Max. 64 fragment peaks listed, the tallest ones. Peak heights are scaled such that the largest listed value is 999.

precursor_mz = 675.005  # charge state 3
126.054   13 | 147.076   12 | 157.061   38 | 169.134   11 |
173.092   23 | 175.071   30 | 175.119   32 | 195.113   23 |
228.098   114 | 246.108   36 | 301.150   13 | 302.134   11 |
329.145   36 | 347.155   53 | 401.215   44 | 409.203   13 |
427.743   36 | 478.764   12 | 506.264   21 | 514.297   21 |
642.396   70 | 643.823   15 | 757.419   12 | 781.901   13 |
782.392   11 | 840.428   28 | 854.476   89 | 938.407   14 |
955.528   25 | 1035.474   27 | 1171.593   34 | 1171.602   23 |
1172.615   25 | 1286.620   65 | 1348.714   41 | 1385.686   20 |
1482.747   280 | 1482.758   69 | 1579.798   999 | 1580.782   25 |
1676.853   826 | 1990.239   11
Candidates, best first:
1) SSATPPPVDSETPDKLPER, probability 0.99
Modified residues: none | Formula: C86H139N23O33 | Bond coverage: 15 of 18 | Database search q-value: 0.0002 | Taxon: Trichoplusia ni | Measured neutral mass: 2021.993 Da
Ion assignments: 175.119 = y1 | 401.215 = y3 | 514.297 = y4 | 642.396 = y5 | 757.419 = y6 | 854.476 = y7 | 427.743 = y7^2 | 955.528 = y8 | 1171.593 = y10 | 1286.620 = y11 | 643.823 = y11^2 | 1385.686 = y12 | 1482.747 = y13 | 1579.798 = y14 | 1676.853 = y15 | 175.071 = b2 | 246.108 = b3 | 347.155 = b4 | 781.901 = y14-NH3^2 | 157.061 = b2-H2O | 228.098 = b3-H2O | 329.145 = b4-H2O | 147.076 = a2 | 173.092 = int. AT | 195.113 = int. PP | 302.134 = int. VDS | 506.264 = int. PPPVD

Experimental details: The study covers Spodoptera frugiperda and Trichoplusia ni. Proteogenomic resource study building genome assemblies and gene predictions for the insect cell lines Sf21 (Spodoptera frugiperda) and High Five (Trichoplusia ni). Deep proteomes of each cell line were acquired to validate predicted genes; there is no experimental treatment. The digest was prepared with trypsin. Fragment m/z values are singly charged equivalents where a charge could be assigned, and as recorded otherwise.